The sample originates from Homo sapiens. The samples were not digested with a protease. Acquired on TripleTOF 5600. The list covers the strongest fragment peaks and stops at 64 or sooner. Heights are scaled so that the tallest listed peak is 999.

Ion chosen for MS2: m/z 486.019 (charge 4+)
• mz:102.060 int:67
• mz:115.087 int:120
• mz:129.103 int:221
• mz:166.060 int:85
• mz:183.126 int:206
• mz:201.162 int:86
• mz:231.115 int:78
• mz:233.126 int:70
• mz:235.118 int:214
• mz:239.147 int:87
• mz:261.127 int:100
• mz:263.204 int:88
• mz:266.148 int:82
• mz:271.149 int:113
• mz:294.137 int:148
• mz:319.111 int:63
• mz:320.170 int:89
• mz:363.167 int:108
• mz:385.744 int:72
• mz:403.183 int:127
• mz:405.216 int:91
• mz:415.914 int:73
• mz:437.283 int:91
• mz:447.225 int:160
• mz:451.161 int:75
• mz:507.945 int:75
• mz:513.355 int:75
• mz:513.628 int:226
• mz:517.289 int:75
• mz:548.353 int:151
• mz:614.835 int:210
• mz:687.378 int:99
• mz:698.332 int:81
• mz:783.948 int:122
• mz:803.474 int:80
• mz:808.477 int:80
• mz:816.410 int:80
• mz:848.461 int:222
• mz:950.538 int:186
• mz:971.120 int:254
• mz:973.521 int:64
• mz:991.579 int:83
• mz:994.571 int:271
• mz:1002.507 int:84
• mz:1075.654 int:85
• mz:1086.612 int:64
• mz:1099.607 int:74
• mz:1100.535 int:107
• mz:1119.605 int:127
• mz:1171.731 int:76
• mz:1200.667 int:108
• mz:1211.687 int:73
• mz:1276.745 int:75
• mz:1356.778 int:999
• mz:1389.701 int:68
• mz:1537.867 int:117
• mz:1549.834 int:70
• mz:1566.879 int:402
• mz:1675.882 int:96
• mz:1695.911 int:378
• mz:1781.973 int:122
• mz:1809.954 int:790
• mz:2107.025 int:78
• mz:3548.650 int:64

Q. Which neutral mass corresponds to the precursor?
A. Result 1940.047 Da; calc: (m/z − 1.00728) × 4.

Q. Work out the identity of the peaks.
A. b2++ = 129.103, b4 = 548.353, b9++ = 614.835, b12++ = 783.948, b6 = 808.477, b13++ = 848.461, b7 = 994.571, b12-NH3 = 1549.834, b12 = 1566.879, b13 = 1695.911, a14 = 1781.973, b14 = 1809.954

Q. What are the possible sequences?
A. KKKYPYWPHQPIENL (0.99)

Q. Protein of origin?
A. ATP synthase peripheral stalk subunit d, mitochondrial (ATP5PD, O75947), residues 147 to 161.

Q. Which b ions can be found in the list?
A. b2, b4, b6, b7, b9, b12, b13 and b14.

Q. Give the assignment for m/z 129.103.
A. That's b2++ at m/z 129.103, in other words the first 2 residues (KK), charge 2+.